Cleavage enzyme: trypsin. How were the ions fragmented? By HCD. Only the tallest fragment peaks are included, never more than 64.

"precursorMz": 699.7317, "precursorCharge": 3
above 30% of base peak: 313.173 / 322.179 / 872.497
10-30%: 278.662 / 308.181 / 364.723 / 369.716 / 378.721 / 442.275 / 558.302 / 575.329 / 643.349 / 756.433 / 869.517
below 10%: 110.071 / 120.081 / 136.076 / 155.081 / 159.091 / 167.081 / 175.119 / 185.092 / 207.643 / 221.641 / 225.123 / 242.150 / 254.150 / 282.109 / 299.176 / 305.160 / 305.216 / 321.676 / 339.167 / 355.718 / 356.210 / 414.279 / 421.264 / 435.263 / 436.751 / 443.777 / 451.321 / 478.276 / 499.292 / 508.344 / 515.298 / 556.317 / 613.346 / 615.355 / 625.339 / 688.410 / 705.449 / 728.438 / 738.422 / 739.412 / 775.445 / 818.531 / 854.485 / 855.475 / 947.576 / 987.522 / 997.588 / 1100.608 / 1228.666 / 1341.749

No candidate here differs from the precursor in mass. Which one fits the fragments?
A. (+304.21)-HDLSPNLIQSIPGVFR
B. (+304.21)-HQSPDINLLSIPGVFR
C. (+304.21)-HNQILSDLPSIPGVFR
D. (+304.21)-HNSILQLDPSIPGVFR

The answer is D, (+304.21)-HNSILQLDPSIPGVFR.

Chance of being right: 99%
Matched peaks: {"y1": 175.119, "y4": 478.276, "y5": 575.329, "y6": 688.410, "y7": 775.445, "y8": 872.497, "y8^2+": 436.751, "y9": 987.522, "y10": 1100.608, "y11": 1228.666, "y12": 1341.749, "b1": 442.275, "b1^2+": 221.641, "b2": 556.317, "b2^2+": 278.662, "b3": 643.349, "b3^2+": 322.179, "b4": 756.433, "b4^2+": 378.721, "b5": 869.517, "b5^2+": 435.263, "b6": 997.588, "b6^2+": 499.292, "b8^2+": 613.346, "y2-NH3": 305.160, "y5-NH3": 558.302, "y8-H2O": 854.485, "y8-NH3": 855.475, "b3-H2O": 625.339, "b3-H2O^2+": 313.173, "b4-H2O": 738.422, "b4-NH3": 739.412, "b4-H2O^2+": 369.716, "a1": 414.279, "a3": 615.355, "a4": 728.438, "internal PG": 155.081, "internal PS-H2O": 167.081, "internal PS": 185.092, "internal LQ": 242.150, "internal PGV": 254.150, "imm. H": 110.071, "imm. F": 120.081, "cleaved tag": 305.216}